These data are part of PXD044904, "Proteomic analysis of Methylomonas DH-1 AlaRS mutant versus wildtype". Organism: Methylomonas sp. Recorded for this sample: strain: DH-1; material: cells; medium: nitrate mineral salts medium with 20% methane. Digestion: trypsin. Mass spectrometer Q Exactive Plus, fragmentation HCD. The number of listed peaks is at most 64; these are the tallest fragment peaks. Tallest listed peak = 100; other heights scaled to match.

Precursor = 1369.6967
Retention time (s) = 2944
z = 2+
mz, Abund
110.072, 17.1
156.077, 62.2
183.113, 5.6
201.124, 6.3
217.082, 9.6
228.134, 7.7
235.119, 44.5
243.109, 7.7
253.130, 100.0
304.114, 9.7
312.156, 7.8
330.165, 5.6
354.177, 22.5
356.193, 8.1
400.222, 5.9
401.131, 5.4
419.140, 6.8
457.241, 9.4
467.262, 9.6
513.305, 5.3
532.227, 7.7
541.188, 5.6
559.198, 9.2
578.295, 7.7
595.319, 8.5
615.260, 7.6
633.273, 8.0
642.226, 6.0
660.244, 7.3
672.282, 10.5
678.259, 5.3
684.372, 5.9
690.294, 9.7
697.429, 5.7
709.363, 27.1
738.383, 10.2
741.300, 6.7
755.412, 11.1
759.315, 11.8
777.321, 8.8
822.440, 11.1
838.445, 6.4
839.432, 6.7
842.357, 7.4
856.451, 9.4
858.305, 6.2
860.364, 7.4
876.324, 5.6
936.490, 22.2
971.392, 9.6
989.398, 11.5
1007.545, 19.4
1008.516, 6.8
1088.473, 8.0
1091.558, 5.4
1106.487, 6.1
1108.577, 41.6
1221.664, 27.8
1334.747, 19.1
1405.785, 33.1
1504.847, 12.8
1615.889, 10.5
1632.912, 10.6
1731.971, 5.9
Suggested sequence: LSDTDTGSTEVQVALLTANINQLTPH
Certainty: secure, 99%
Calculated monoisotopic mass: 2737.3770 Da
Bond coverage: 20 of 25
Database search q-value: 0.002
Order not shown by the fragments: L1-S2, D3-D5, T9-E10, T17-A18
Interpreted peaks: 156.077 (y1), 253.130 (y2), 354.177 (y3), 467.262 (y4), 595.319 (y5), 709.363 (y6), 822.440 (y7), 936.490 (y8), 1108.577 (y10), 1221.664 (y11), 1334.747 (y12), 1405.785 (y13), 1504.847 (y14), 1632.912 (y15), 1731.971 (y16), 201.124 (b2), 532.227 (b5), 633.273 (b6), 690.294 (b7), 777.321 (b8), 1106.487 (b11), 235.119 (y2-H2O), 578.295 (y5-NH3), 1091.558 (y10-NH3), 1615.889 (y15-NH3), 183.113 (b2-H2O), 615.260 (b6-H2O), 672.282 (b7-H2O), 759.315 (b8-H2O), 860.364 (b9-H2O), 989.398 (b10-H2O), 1088.473 (b11-H2O), 217.082 (internal-DT), 228.134 (internal-VQ), 243.109 (internal-NQ), 304.114 (internal-SDT), 312.156 (internal-TEV-H2O), 330.165 (internal-TEV), 356.193 (internal-INQ), 400.222 (internal-LTAN), 419.140 (internal-SDTD), 457.241 (internal-NQLT), 110.072 (Imm-H)